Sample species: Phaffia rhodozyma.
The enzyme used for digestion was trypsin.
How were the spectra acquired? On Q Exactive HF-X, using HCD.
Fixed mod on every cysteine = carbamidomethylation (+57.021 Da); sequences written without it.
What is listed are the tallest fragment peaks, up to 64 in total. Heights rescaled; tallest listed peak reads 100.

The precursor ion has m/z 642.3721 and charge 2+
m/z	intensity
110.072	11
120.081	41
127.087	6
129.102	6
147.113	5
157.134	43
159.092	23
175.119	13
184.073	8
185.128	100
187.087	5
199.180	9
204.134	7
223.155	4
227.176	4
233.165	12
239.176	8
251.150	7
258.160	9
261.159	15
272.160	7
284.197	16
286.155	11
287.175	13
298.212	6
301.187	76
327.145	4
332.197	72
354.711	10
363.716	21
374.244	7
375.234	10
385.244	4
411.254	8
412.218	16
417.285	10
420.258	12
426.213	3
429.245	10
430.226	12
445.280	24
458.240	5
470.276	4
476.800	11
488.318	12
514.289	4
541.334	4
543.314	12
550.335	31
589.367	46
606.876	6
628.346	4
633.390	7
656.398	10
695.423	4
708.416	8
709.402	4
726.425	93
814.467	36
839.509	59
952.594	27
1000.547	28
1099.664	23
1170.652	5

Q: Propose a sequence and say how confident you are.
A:
#1 IAVWSAIIEPGK (high)

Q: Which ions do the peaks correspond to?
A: b2+ at 185.128; y3+ at 301.187; a2+ at 157.134; y8+ at 814.467; y9+ at 1000.547; imm W at 159.092; b3+ at 284.197; y4-H2O+ at 412.218; y4+ at 430.226; y5+ at 543.314; y6+ at 656.398; internal-SAI at 272.160; y2+ at 204.134; y1-H2O+ at 129.102; internal-AII at 298.212; y11+ at 1170.652; y1+ at 147.113; internal-WSAI at 458.240; b6+ at 628.346; b4+ at 470.276; internal-SAII at 385.244